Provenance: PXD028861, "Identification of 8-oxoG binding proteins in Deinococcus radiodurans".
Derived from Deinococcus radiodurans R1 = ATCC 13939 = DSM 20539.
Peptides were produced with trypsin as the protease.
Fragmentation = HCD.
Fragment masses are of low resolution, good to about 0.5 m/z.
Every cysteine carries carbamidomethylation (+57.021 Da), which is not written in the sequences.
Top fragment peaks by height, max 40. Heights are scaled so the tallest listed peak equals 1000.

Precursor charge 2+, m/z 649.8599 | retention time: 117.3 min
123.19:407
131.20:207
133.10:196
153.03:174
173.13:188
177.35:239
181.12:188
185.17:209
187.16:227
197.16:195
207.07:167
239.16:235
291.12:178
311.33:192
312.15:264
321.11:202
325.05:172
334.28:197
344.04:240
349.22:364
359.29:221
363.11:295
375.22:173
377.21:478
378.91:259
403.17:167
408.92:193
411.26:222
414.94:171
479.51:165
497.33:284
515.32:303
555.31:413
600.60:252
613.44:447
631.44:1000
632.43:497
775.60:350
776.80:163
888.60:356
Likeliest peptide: VPDVLGMLDALR (90%)
Modified residues: none
Formula: C57H99N15O17S
Monoisotopic mass: 1297.7064 Da
Error: -0.9 ppm
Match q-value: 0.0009
Protein match: Triosephosphate isomerase (tpiA, Q9RUP5)
Position in protein: 233-244
Species: Deinococcus radiodurans
Precursor neutral mass: 1297.705 Da
Assignments: 359.29: y3 +ALR, 775.60: y7, 888.60: y8 +L, 600.60: y11²⁺ +PDV, 197.16: b2 +VP, 312.15: b3 +D, 411.26: b4 +V